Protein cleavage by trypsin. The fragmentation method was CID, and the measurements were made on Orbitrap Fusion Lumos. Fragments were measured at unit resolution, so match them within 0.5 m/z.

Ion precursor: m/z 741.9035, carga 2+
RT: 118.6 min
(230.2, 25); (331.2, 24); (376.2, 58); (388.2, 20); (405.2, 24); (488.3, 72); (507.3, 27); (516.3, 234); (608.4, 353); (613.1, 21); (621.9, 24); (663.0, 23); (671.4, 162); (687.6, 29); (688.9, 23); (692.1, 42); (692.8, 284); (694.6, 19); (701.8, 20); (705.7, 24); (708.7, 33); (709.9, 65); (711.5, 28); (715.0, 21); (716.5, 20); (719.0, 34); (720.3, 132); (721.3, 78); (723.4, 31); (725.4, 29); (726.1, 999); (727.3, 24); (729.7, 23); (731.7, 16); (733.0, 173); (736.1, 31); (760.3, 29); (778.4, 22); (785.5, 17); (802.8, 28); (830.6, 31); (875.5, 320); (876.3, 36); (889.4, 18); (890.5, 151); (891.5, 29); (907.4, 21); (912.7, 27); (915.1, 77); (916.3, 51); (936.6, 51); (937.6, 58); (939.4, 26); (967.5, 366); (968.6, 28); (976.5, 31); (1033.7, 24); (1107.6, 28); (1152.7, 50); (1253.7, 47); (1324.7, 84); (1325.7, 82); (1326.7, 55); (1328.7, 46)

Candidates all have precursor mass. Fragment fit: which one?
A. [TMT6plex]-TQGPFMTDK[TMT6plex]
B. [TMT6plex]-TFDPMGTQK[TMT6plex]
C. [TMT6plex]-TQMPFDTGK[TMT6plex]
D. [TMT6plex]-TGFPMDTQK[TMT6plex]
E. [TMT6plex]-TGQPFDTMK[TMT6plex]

Candidate E: [TMT6plex]-TGQPFDTMK[TMT6plex]. Matched b and y ions by option: 10 for A, 5 for B, 5 for C, 6 for D and 14 for E.

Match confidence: near certain
Fragment annotation:
331.2,b1
376.2,y1
388.2,b2
488.3,a3
507.3,y2
516.3,b3
608.4,y3
723.4,y4
733.0,precursor-18^2
760.3,b5
875.5,b6
876.3,b6 isotope
967.5,y6
968.6,y6 isotope
976.5,b7
1107.6,b8
1152.7,y8